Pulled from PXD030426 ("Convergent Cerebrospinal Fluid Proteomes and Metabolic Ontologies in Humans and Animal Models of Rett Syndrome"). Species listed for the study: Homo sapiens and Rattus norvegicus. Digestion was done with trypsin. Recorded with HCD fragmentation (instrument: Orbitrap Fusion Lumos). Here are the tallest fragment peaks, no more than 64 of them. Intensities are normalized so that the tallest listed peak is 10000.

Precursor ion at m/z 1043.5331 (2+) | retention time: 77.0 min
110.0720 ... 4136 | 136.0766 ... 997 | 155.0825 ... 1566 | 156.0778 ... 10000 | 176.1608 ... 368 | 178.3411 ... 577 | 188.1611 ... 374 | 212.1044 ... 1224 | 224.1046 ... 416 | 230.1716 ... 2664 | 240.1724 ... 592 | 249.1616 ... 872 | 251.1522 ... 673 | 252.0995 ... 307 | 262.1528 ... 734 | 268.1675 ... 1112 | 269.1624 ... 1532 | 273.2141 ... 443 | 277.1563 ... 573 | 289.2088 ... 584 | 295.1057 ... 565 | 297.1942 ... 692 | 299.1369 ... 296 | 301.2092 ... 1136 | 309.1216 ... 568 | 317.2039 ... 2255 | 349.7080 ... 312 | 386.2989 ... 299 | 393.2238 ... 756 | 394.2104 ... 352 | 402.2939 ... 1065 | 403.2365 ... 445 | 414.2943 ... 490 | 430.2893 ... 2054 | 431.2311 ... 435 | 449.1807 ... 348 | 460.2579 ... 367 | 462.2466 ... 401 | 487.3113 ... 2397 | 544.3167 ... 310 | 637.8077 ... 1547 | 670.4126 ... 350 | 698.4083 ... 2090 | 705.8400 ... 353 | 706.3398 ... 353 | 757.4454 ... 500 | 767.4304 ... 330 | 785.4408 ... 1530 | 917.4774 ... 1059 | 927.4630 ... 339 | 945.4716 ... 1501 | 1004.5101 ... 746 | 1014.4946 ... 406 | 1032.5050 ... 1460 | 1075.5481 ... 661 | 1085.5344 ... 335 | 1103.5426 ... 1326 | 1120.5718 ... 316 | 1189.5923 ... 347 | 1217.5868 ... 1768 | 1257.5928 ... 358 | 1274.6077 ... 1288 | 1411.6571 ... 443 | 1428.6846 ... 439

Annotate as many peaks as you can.
y1 +H (156.08) | y2 +I (269.16) | b1 +[TMT6plex]-S (317.20) | b2 +L (430.29) | b3 +G (487.31) | b5 +PN (698.41) | b6 +S (785.44) | b7 +C[Carbamidomethyl] (945.47) | b8 +S (1032.51) | b9 +A (1103.54) | b10 +N (1217.59) | b11 +G (1274.61) | b13 +PG (1428.68) | y2-H2O (251.15) | b6-H2O (767.43) | b7-H2O (927.46) | b8-H2O (1014.49) | b9-H2O (1085.53) | b11-NH3 (1257.59) | b13-NH3 (1411.66) | a1 (289.21) | a2 (402.29) | a5 (670.41) | a6 (757.45) | a7 (917.48) | a8 (1004.51) | a9 (1075.55) | a10 (1189.59) | internal GP (155.08) | internal PN (212.10) | internal LY-CO (249.16) | internal LGP (268.17) | internal LY (277.16) | internal PNS (299.14) | internal PGLY (431.23) | internal PGLYL (544.32) | imm(H) (110.07) | imm(Y) (136.08) | tag ion (230.17)

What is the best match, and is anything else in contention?
[TMT6plex]-SLGPNSC[Carbamidomethyl]SANGPGLYLIH [0.99]

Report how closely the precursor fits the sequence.
Theoretical m/z = 1043.5331, thus error = 0.0 ppm.

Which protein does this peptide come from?
Hemopexin (HPX, P02790, Homo sapiens), residues 412 to 429.

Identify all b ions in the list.
b1, b2, b3, b5, b6, b7, b8, b9, b10, b11 and b13.